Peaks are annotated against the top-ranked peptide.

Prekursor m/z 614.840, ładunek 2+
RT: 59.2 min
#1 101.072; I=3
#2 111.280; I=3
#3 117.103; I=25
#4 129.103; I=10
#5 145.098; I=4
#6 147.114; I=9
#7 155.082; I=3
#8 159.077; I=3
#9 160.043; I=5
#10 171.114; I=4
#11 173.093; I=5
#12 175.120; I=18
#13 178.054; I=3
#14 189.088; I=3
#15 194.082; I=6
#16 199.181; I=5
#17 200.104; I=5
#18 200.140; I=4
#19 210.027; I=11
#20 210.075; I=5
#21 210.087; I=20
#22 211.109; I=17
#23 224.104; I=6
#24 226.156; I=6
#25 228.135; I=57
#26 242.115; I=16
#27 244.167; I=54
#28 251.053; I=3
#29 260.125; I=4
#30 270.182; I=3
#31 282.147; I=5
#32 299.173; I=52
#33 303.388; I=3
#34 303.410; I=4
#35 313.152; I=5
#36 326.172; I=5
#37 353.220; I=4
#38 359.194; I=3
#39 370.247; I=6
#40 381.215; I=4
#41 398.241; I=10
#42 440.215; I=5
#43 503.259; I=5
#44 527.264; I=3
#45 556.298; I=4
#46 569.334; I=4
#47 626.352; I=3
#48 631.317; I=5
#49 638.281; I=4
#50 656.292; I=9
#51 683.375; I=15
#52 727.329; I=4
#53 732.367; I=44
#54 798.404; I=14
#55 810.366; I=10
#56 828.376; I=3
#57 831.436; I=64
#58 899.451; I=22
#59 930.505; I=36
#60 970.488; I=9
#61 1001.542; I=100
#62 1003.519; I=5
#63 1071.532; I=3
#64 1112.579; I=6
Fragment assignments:
y(9)	1001.542
y(7)	831.436
b(2)	228.135
b(3)	299.173
y(6)	732.367
y(8)	930.505
y(1)	175.120
b(2)-NH3	211.109
b(4)	398.241
a(4)	370.247
y(10)-NH3	1112.579
y(4)	503.259
internal QA	200.104
y(5)	631.317
b(3)-NH3	282.147
y(10)-H2O 2+	556.298
a(2)	200.140
b(4)-NH3	381.215
internal AV	171.114
internal AVV	270.182
imm Q	101.072
Possible sequences:
- VQAVVTQNVDR	0.99
Calculated monoisotopic mass: 1227.6571 Da | Share of listed intensity explained: 57% | Taxon: Drosophila melanogaster | Neutral mass: 1227.665 Da | Order not shown by the fragments: V1-Q2, N8-D10

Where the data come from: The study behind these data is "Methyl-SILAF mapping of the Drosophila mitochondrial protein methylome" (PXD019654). Material from Drosophila melanogaster was analysed. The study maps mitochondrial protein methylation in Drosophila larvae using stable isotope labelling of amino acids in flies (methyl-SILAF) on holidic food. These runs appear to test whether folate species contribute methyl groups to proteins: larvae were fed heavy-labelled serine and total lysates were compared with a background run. Cleavage enzyme: trypsin. The spectra were recorded with HCD fragmentation.